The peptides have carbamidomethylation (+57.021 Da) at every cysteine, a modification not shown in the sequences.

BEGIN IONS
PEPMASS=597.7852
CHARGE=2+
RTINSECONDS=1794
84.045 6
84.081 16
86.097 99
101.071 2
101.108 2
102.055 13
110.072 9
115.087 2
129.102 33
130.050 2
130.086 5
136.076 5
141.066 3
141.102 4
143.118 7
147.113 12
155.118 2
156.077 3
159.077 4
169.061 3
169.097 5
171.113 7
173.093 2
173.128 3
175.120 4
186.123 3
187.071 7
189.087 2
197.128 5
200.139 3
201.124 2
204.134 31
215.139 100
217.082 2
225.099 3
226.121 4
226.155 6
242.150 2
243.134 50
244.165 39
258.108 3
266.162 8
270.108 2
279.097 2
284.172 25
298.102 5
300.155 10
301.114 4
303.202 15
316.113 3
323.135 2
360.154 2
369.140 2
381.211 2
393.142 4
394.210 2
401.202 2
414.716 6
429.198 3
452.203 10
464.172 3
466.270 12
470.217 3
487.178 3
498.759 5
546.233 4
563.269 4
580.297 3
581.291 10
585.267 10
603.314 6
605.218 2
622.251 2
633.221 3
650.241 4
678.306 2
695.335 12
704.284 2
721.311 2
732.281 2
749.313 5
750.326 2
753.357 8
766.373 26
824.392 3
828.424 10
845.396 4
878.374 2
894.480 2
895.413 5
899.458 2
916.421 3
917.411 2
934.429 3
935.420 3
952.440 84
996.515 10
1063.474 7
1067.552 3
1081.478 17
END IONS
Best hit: LEGEANDYVGK
Conf.: almost certain
Lower-ranked matches: none close
Modifications: none | Calculated monoisotopic mass: 1193.5564 Da | Intensity explained: 68% | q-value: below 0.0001 | Neutral mass: 1193.556 Da
Fragment assignments:
215.14 → a2
86.10 → imm L/I
952.44 → y9
243.13 → b2
129.10 → y1-H2O
204.13 → y2
766.37 → y7
1081.48 → y10
84.08 → imm K-NH3
303.20 → y3
102.06 → imm E
466.27 → y4
695.34 → y6
147.11 → y1
581.29 → y5
300.16 → b3
187.07 → EG internal
1063.47 → y10-H2O
84.05 → imm E-H2O
895.41 → y8
136.08 → imm Y
298.10 → EGE-H2O internal
130.09 → y1-NH3
159.08 → EG-CO internal
393.14 → NDY internal
301.11 → AND internal
186.12 → y2-H2O
169.06 → EG-H2O internal
934.43 → y9-H2O
258.11 → GEA internal
429.20 → b4
316.11 → EGE internal
401.20 → a4
101.11 → imm K
279.10 → DY internal
678.31 → y6-NH3
Apparently also in the isolation window: KAPAPQPFDPK (2+), giving b2 200.14, y2 244.17, y5 603.31, y7 828.42, y8 899.46, y9 996.52, y10 1067.55

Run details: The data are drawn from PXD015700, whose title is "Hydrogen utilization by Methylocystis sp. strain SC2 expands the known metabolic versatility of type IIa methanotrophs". Biological source: Methylocystis hydrogenophila. Sample details: strain: SC2; material: cells. The digest was prepared with trypsin. Measurements were performed with Q Exactive as the instrument.